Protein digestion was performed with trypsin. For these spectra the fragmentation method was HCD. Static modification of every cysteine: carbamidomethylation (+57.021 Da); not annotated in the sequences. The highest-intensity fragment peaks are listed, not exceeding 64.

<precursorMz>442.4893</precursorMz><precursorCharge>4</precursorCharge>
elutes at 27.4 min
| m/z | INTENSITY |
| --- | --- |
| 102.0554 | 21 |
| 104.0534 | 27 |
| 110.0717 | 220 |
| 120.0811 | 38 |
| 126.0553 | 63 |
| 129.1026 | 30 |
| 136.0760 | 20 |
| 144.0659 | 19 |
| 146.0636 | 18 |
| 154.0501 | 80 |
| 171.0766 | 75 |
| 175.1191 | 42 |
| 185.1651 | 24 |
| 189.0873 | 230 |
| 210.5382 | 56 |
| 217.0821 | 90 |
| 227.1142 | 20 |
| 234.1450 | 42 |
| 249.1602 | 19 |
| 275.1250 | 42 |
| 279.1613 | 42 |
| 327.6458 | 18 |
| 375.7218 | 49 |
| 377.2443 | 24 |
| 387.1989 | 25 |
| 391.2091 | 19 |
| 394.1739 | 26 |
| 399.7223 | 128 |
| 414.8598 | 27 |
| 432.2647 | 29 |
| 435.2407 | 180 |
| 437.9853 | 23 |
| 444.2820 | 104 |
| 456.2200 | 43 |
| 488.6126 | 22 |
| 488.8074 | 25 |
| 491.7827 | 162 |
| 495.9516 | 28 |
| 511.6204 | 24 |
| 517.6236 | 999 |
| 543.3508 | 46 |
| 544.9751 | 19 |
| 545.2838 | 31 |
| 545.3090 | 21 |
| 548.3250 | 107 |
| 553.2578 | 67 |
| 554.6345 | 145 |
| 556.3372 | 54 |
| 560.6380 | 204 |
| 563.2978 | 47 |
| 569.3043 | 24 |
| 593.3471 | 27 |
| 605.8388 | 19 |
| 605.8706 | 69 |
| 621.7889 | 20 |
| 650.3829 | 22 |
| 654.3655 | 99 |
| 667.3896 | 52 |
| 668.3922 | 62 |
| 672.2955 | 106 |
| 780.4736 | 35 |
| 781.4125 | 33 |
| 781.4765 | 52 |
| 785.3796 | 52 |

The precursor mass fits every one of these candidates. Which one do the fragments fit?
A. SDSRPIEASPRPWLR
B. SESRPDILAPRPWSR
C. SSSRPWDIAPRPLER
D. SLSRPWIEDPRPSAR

B; SESRPDILAPRPWSR.

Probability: 0.99
Fragment matches:
517.6236,y13^3+
189.0873,a2
560.6380,y14^3+
435.2407,y7^2+
491.7827,y8^2+
399.7223,y6^2+
548.3250,y9^2+
672.2955,b6
654.3655,y11^2+
217.0821,b2
785.3796,b7
456.2200,internal SRPD
175.1191,y1
781.4125,y6-NH3
545.2838,y4
437.9853,precursor-H2O^4+
488.6126,y12^3+
102.0554,imm E
391.2091,y6-NH3^2+
605.8388,y10^2+
327.6458,b6-H2O^2+